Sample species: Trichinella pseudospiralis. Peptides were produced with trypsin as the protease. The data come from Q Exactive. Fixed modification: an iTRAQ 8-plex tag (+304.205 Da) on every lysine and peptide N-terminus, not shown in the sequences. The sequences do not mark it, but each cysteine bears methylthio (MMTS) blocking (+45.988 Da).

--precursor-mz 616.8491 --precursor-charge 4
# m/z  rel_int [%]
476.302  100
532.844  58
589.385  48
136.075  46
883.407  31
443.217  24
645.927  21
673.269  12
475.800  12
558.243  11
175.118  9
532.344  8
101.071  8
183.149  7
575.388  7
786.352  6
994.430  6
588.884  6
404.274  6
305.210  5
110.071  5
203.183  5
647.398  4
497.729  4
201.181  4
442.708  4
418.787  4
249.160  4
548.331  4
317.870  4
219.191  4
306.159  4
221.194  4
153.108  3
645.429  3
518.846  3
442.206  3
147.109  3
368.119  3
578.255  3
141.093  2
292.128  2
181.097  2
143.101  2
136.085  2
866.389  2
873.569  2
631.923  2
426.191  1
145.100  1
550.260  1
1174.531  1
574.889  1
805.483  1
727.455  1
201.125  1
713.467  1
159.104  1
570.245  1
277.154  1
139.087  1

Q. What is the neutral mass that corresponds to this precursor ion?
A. Subtract 1.00728 from the m/z and multiply the result by 4: 2463.367 Da.

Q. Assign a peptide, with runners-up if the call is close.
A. VKDIILYQPIDDHMR
Confidence in the match: firm

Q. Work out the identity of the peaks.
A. 101.071 [immonium Q], 110.071 [immonium H], 136.075 [immonium Y], 175.118 [y1+], 249.160 [internal-LY-CO], 277.154 [internal-LY], 292.128 [internal-YQ], 305.210 [tag ion], 306.159 [y2+], 368.119 [internal-DDH], 404.274 [b1+], 418.787 [b2++], 426.191 [y3-NH3+], 442.206 [y7++], 443.217 [y3+], 476.302 [b3++], 497.729 [y8-NH3++], 532.844 [b4++], 548.331 [internal-KD], 558.243 [y4+], 578.255 [internal-PIDDH], 589.385 [b5++], 645.927 [b6++], 673.269 [y5+], 727.455 [b7++], 786.352 [y6+], 866.389 [y7-NH3+], 883.407 [y7+], 994.430 [y8-NH3+], 1174.531 [y9+]

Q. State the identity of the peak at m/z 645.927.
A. Assignment for m/z 645.927: b6++, i.e. the first 6 residues (VKDIIL), charge 2+.

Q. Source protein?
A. Protein piccolo (Pclo, A0A0V1JVA6), residues 2399 to 2413 (shared; other genes: 1).

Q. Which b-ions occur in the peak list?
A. b1, b2, b3, b4, b5, b6 and b7.

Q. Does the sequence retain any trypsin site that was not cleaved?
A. missed=1; after K2.